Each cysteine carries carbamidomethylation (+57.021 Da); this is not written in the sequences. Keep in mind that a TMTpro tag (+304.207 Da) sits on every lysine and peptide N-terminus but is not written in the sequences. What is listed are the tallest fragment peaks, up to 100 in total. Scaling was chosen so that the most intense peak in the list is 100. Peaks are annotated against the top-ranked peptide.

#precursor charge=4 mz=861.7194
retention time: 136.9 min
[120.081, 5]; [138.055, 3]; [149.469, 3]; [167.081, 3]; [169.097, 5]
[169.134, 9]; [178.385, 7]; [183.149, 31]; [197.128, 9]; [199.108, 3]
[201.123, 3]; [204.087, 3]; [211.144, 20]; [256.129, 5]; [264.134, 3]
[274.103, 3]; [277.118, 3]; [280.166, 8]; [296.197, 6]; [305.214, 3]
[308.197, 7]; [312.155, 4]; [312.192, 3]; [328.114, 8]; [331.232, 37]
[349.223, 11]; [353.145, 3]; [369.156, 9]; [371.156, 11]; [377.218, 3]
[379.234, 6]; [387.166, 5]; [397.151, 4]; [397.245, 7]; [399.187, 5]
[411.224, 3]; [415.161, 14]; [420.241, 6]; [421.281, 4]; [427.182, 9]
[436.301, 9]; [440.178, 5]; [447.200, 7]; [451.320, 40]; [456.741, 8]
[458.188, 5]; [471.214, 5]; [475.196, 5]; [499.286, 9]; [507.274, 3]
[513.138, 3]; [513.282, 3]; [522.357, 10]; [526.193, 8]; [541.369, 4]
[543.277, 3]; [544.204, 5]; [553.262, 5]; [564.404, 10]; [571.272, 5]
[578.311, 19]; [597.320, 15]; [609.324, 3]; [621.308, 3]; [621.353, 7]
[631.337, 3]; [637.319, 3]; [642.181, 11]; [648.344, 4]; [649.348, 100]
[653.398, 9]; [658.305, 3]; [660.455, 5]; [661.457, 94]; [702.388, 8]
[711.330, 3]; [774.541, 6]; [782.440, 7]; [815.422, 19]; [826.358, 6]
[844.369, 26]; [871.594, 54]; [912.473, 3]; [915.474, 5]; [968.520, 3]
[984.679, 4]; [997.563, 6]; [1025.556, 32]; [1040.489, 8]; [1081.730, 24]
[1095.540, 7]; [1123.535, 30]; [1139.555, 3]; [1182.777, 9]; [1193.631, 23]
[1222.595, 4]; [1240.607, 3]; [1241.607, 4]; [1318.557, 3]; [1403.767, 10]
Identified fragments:
mz,ion
451.320,y1
564.404,y2
661.457,y3
331.232,y3++
774.541,y4
871.594,y5
436.301,y5++
984.679,y6
1081.730,y7
541.369,y7++
1182.777,y8
420.241,b1
507.274,b2
578.311,b3
649.348,b4
1123.535,b8
631.337,b4-H2O
815.422,b6-H3PO4
912.473,b7-H3PO4
1025.556,b8-H3PO4
621.353,a4
1095.540,a8
169.097,AP internal
169.134,PV-CO internal
183.149,PI-CO internal
197.128,PV internal
199.108,TP internal
201.123,SL internal
211.144,PI internal
256.129,PAS internal
274.103,ASD internal
296.197,PVV internal
308.197,PIP internal
312.155,DPV internal
312.192,TPL internal
371.156,PASD internal
379.234,PIPA internal
397.245,PVVT internal
411.224,DPVV internal
421.281,PLPL internal
458.188,PASDS internal
475.196,PS(ph)PI internal
571.272,PASDSL internal
305.214,whole tag
What it could be: {"DSAAPS(ph)PIPASDSLSADPVVTPLPLPLK": "confident, 99%"}
PTMs: phosphorylation on S6; Molecular formula: C140[13C]14H254N31[15N]4O50P; Precursor mass error: -0.4 ppm; Explained intensity: 65%; Protein: FK506-binding protein 15 (Fkbp15, Q6P9Q6); Protein positions: 305-332; Species: Mus musculus

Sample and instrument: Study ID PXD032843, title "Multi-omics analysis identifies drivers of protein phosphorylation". The sample is from Mus musculus. The sample: strain: Collaborative Cross strains (mixed in multiplex); material: kidney; treatment: fasted 6 hours; extract: Fe-NTA phosphopeptide enrichment; multiplexed samples: male and female mice of 58 Collaborative Cross strains plus pooled reference. Proteins were cut into peptides with trypsin. Fragmentation | HCD.